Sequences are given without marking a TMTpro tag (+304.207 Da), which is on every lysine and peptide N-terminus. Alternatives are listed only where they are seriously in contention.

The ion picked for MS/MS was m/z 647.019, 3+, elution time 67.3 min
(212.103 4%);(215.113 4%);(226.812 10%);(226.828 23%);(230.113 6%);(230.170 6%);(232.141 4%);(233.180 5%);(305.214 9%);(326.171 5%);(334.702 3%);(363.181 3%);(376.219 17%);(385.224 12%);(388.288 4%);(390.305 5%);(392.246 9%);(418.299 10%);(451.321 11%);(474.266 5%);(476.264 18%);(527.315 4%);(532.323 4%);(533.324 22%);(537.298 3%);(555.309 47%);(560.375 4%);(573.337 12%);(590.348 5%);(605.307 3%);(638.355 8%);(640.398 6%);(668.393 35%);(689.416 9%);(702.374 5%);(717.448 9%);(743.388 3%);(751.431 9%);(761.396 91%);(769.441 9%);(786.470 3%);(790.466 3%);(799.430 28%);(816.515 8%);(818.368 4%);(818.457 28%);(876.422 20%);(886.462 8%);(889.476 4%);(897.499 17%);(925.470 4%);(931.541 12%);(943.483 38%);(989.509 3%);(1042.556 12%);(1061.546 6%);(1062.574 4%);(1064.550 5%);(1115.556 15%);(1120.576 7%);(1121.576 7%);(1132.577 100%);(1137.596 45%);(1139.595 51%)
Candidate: SYITQVGSPEVLADR
Conf.: very high, 99%
Other contenders: none close
Mods: only the fixed ones | Bonds covered: 11 of 14 | Protein match: Uncharacterized protein (Bd3026, Q6MIW9) | Neutral mass: 1938.035 Da | Residues whose order the peaks leave open: L12-R15
What each peak is: 555.31 (b(2)) | 943.48 (y(9)) | 668.39 (b(3)) | 799.43 (y(7)) | 897.50 (b(5)) | 573.34 (y(5)) | 1042.56 (y(10)) | 305.21 (tag ion) | 751.43 (b(4)-H2O) | 769.44 (b(4)) | 392.25 (b(1)) | 886.46 (y(8)) | 640.40 (a(3)) | 702.37 (y(6)) | 474.27 (y(4)) | 326.17 (int. PEV) | 527.32 (a(2)) | 925.47 (y(9)-H2O) | 537.30 (b(2)-H2O)

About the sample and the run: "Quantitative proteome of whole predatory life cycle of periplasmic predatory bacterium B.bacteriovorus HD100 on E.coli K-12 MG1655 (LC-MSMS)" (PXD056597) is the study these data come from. Biological source: Bdellovibrio bacteriovorus HD100. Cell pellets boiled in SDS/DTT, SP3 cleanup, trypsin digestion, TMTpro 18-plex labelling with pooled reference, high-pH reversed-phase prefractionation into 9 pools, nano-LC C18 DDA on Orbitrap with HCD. Conditions of this sample: strain: HD100 and K-12 MG1655; material: cell pellet; genotype: wild type; medium: Ca/HEPES buffer. For digestion, trypsin was used. Which instrument? Orbitrap Fusion Lumos.